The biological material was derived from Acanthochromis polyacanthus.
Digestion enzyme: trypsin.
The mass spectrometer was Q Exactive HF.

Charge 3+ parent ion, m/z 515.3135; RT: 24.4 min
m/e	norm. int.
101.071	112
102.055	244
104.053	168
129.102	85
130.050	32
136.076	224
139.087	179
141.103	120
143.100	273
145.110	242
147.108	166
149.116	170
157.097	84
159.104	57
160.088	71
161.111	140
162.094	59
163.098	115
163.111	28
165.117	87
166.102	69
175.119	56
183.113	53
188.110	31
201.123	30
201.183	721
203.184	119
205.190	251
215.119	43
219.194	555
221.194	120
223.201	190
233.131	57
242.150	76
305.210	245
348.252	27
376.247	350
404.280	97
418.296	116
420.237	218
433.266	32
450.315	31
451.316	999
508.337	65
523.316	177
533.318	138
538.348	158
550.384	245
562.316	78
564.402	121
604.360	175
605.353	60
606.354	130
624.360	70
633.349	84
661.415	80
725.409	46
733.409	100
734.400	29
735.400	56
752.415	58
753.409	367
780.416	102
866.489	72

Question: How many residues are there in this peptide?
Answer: Residue count: 8.

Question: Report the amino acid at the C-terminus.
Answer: It is lysine (K).

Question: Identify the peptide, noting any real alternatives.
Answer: (+304.21)-AFTELQVK(+304.21) 99%

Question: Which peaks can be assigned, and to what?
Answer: y1 at 451.32 | b4 at 753.41 | b1 at 376.25 | whole tag at 305.21 | y2 at 550.38 | imm. E at 102.06 | b2 at 523.32 | b3-H2O at 606.35 | imm. Q at 101.07 | y3-NH3 at 661.42 | b5 at 866.49 | b3 at 624.36 | b4-H2O at 735.40 | a4 at 725.41 | a1 at 348.25